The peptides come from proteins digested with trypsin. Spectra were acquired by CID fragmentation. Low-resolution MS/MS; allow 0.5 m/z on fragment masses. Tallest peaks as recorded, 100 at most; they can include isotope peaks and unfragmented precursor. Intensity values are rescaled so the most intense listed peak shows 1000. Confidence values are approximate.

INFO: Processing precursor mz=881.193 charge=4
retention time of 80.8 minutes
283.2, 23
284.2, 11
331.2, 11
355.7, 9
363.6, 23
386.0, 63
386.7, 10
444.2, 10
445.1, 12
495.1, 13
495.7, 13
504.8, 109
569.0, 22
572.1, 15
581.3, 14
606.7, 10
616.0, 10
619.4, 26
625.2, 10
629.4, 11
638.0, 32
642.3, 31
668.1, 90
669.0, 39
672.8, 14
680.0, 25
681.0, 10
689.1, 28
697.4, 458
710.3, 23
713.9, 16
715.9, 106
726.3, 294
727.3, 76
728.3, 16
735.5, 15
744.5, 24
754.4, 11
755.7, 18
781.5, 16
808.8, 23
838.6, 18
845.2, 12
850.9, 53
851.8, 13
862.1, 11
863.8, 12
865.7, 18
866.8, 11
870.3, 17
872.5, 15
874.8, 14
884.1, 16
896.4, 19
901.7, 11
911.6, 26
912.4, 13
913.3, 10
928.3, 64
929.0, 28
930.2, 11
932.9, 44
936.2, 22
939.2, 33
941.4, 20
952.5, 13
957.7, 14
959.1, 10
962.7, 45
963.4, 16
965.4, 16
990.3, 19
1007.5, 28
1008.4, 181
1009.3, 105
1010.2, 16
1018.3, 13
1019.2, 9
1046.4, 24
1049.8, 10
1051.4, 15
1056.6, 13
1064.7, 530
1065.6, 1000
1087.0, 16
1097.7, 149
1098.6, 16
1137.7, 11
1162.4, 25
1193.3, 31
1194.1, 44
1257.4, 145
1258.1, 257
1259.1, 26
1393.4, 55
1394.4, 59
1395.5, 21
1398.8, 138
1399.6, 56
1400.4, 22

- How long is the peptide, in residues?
  Its length is 30 residues.

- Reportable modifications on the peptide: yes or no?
  Yes, it carries a TMT 6/10/11-plex tag on the N-terminus, carbamidomethylation on C16 and carbamidomethylation on C19.

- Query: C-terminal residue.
  R, arginine.

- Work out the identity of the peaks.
  726.3 is y(7) | 363.6 is y(7)(2+) | 504.8 is y(10)(2+) +PGQ | 1393.4 is y(13) +PC[Carbamidomethyl]Q | 697.4 is y(13)(2+) | 1046.4 is y(20)(2+) | 715.9 is b(10)(2+) | 928.3 is b(15)(2+) | 1064.7 is b(17)(2+) +C[Carbamidomethyl]I | 1398.8 is b(23)(2+) | 1008.4 is y(10) or b(16)(2+) | 1257.4 is b(20)(2+) or b(9)-NH3 | 727.3 is y(7) isotope | 1394.4 is y(13) isotope

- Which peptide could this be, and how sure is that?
  [TMT6plex]-VNEDTMELIRGPDGVC[Carbamidomethyl]IPC[Carbamidomethyl]QPGQPGQLVGR
Match confidence: 99%
Other candidates: nothing close

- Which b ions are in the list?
  b10, b15, b17 and b23.

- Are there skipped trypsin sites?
  The count is 1, after R10.

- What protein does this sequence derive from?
  Long-chain fatty acid transport protein 4 (Slc27a4, Q91VE0), residues 421 to 450.

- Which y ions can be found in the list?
  y7, y10, y13 and y20.